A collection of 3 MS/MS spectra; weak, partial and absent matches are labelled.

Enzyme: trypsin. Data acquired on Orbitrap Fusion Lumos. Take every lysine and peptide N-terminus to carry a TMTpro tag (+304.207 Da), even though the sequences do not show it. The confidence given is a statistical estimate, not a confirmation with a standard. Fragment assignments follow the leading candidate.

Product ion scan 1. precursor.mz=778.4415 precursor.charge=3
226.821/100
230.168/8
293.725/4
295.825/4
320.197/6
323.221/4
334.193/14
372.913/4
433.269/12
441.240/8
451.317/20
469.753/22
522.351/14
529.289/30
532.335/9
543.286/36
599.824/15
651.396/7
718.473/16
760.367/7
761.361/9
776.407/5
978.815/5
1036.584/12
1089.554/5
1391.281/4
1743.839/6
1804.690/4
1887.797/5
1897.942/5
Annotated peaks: y1 (451.317), y2 (522.351), y3 (651.396), y8 (1036.584), b1 (433.269), b3(2+) (334.193), b5(2+) (441.240), b6(2+) (469.753), b7(2+) (543.286), b8(2+) (599.824), b13-18(2+) (776.407)
Best match: QPHVN(deam)GFLVGGASLEAK
Probability correct: 95%
Organism: Bdellovibrio bacteriovorus

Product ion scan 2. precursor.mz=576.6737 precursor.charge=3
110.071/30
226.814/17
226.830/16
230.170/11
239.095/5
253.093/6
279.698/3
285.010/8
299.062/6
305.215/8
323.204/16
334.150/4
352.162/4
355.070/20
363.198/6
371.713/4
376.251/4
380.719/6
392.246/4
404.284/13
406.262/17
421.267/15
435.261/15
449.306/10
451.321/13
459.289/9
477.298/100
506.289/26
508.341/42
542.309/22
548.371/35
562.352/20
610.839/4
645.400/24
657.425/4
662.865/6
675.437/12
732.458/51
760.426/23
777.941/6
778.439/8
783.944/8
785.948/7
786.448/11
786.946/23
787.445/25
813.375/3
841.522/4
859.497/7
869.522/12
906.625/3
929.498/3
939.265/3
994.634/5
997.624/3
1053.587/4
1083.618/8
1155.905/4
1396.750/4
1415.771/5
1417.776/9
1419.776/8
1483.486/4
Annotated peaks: y1 (451.321), y2 (508.341), y3 (645.400), y3(2+) (323.204), y4 (760.426), y4(2+) (380.719), y5 (859.497), y7 (1053.587), y10(2+) (662.865), b1 (404.284), b3 (562.352), b4 (675.437), b5 (732.458), b6 (869.522), b6(2+) (435.261), b8 (1083.618), b8(2+) (542.309), b9(2+) (610.839), y4-18(2+) (371.713), b4-18 (657.425), a6 (841.522), DH internal (253.093), HVD internal (352.162), imm. H (110.071), tag ion (305.215)
Best match: VGTIGHVDHGK
Probability correct: 99%
Termini: one end was not made by the enzyme

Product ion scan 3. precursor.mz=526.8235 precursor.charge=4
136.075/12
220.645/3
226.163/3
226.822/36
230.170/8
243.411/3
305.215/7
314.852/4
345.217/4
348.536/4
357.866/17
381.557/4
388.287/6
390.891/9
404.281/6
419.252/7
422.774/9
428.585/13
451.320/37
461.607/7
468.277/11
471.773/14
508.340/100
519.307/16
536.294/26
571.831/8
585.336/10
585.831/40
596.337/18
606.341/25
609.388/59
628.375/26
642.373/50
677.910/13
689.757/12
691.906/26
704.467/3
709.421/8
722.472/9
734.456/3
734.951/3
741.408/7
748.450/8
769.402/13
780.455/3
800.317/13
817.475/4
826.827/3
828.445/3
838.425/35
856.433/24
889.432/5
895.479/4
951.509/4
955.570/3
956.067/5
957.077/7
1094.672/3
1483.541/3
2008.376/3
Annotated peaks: y1 (451.320), y1(2+) (226.163), y2 (508.340), y3 (609.388), y4 (722.472), b5(2+) (471.773), b5(3+) (314.852), b6(2+) (536.294), b6(3+) (357.866), b7(2+) (585.831), b7(3+) (390.891), b8(2+) (642.373), b8(3+) (428.585), b9(2+) (691.906), b9(3+) (461.607), b10(2+) (748.450), y4-18 (704.467), tag ion (305.215)
Best match: IRRD(-h2o)DEVIVLTGK
Probability correct: 45%
Alternative assignments: IRRDD(-h2o)EVIVLTGK [45%]; none of these [10%]